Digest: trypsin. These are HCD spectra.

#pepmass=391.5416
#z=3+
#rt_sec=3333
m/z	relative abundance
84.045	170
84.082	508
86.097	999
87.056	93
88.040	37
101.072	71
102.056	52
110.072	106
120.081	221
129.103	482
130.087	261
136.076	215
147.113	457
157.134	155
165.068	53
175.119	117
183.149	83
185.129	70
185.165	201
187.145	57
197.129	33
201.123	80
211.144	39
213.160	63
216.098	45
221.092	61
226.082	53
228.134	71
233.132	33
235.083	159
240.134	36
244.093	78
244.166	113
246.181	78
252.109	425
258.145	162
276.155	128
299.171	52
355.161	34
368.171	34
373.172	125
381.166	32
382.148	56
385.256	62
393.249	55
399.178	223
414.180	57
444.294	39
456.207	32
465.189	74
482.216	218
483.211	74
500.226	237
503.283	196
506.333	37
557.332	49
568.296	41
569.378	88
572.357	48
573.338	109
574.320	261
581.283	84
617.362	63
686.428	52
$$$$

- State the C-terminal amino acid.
  Lysine [K].

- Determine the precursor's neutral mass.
  Evaluating 3 × (m/z − 1.00728) gives 1171.603 Da.

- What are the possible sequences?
  NHFTVALNEK
Chance of being right: 99%

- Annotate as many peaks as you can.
  imm E-H2O 84.05
imm K-NH3 84.08
imm L/I 86.10
a1 87.06
imm E 102.06
imm H 110.07
imm F 120.08
y1-H2O 129.10
y1-NH3 130.09
y1 147.11
int AL-CO 157.13
int AL 185.13
int TV 201.12
int NE-CO 216.10
int NE-H2O 226.08
int LN 228.13
b2-NH3 235.08
int NE 244.09
b2 252.11
y2-H2O 258.15
y2 276.16
int ALN 299.17
y3-NH3 373.17
b3-H2O 381.17
b3-NH3 382.15
b3 399.18
b4-H2O 482.22
b4 500.23
y4 503.28
y5 574.32
b5-H2O 581.28

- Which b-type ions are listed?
  b2, b3 and b4.

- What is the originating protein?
  Sulfotransferase 1E1 (SULT1E1, P49888), residues 265 to 274.

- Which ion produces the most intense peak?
  The signal at m/z 86.097 corresponds to imm L/I, namely the immonium ion of leucine or isoleucine.